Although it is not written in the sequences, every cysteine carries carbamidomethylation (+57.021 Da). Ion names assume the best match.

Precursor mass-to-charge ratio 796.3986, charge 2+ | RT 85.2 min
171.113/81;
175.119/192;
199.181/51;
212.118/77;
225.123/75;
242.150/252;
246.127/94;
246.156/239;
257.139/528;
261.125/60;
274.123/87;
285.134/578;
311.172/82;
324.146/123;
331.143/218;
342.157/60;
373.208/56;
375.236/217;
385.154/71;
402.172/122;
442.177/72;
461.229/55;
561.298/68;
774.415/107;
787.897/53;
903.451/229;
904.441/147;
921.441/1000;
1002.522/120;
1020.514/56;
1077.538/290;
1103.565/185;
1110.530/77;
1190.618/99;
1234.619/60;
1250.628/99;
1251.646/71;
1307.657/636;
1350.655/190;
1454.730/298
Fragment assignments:
y1 +R: 175.119
y3 +TV: 375.236
y5 +AD: 561.298
y7 +NV: 774.415
y8 +E: 903.451
y9 +V: 1002.522
y10 +T: 1103.565
y11 +F: 1250.628
y12 +G: 1307.657
y13 +F: 1454.730
b2 +HF: 285.134
b3 +G: 342.157
b3-H2O: 324.146
a2: 257.139
internal-VA: 171.113
Leading candidate: HFGFTVENVADTVR (prob. 99%)
Modifications: none
Chemical formula: C71H106N20O22
Precursor mass error: +2.3 ppm
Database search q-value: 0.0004
From protein: Transketolase (cbbT2, Q1LJ23)
Location: 641-654
Organism: Cupriavidus metallidurans

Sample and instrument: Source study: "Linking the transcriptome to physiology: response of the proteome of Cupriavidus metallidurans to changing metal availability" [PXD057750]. Species sampled: Cupriavidus metallidurans CH34. Conditions of this sample: medium: Tris-buffered mineral salt medium with sodium gluconate. Digestion was done with trypsin. Spectra were acquired by HCD fragmentation; the instrument was Orbitrap Exploris 480.